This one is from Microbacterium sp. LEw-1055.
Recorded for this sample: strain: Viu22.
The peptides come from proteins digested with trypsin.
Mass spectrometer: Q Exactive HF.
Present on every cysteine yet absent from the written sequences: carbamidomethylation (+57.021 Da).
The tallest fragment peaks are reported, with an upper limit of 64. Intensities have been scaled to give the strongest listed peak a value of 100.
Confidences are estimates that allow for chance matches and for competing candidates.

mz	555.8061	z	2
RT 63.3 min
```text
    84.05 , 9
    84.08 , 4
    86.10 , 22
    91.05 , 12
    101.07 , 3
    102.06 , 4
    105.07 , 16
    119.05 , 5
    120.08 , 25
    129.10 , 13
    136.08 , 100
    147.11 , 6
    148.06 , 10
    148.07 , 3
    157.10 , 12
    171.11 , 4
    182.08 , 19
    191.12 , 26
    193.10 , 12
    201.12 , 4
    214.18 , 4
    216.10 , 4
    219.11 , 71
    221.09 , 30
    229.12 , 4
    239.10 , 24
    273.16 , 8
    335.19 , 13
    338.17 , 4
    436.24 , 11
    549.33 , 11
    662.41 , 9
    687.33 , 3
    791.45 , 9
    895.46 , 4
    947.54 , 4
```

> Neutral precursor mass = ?
1109.598 Da, i.e. (m/z − 1.00728) × 2.

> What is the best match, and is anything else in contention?
  YGVEILTSTK - 99%

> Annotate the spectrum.
y1 at 147.11 | y3 at 335.19 | y4 at 436.24 | y5 at 549.33 | y6 at 662.41 | y7 at 791.45 | y9 at 947.54 | b2 at 221.09 | y1-H2O at 129.10 | a2 at 193.10 | internal GV at 157.10 | internal VE-CO at 201.12 | internal VE at 229.12 | immonium E-H2O at 84.05 | immonium K-NH3 at 84.08 | immonium L/I at 86.10 | immonium E at 102.06 | immonium Y at 136.08

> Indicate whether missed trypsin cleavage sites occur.
No.

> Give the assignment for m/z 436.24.
Peak m/z 436.24 -> y4: the last 4 residues (TSTK), charge 1+.